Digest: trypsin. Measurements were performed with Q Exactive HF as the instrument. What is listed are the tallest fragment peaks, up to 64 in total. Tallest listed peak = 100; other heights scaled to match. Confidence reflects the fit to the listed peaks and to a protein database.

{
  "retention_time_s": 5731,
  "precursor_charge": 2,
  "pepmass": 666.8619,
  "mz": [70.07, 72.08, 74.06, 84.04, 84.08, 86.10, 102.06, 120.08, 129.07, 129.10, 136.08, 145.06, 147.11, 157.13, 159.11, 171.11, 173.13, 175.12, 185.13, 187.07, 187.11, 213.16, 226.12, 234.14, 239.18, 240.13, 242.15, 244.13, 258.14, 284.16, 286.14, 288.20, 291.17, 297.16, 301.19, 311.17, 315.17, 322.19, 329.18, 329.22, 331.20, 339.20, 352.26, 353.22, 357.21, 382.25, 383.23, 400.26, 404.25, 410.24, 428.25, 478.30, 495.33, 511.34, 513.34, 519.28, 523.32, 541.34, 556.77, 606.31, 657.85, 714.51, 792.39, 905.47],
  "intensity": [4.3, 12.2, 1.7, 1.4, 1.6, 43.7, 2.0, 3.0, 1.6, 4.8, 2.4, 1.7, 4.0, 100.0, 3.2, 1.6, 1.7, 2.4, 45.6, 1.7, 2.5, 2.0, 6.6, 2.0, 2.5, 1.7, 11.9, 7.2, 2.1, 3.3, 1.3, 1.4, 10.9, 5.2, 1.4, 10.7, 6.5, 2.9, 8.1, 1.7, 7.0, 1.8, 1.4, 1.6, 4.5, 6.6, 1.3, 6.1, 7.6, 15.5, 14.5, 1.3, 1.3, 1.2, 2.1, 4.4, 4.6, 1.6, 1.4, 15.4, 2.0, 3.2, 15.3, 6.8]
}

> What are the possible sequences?
AIGSVLWSDIGSK 99%

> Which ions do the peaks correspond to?
imm. V = 72.08; imm. K-NH3 = 84.08; imm. L/I = 86.10; y1-H2O = 129.10; GS internal = 145.06; y1 = 147.11; a2 = 157.13; SV-CO internal = 159.11; IG internal = 171.11; b2 = 185.13; SV internal = 187.11; VL internal = 213.16; GSV-H2O internal = 226.12; y2 = 234.14; IGS-H2O internal = 240.13; b3 = 242.15; GSV internal = 244.13; IGS internal = 258.14; DIG internal = 286.14; y3 = 291.17; a4 = 301.19; b4-H2O = 311.17; b4 = 329.18; IGSV internal = 357.21; a5 = 400.26; y4 = 404.25; b5-H2O = 410.24; b5 = 428.25; a6 = 513.34; y5 = 519.28; b6-H2O = 523.32; b6 = 541.34; y6 = 606.31; prec-H2O(2+) = 657.85; y7 = 792.39; y8 = 905.47

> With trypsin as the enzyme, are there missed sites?
Zero missed sites.

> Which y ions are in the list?
y1, y2, y3, y4, y5, y6, y7 and y8.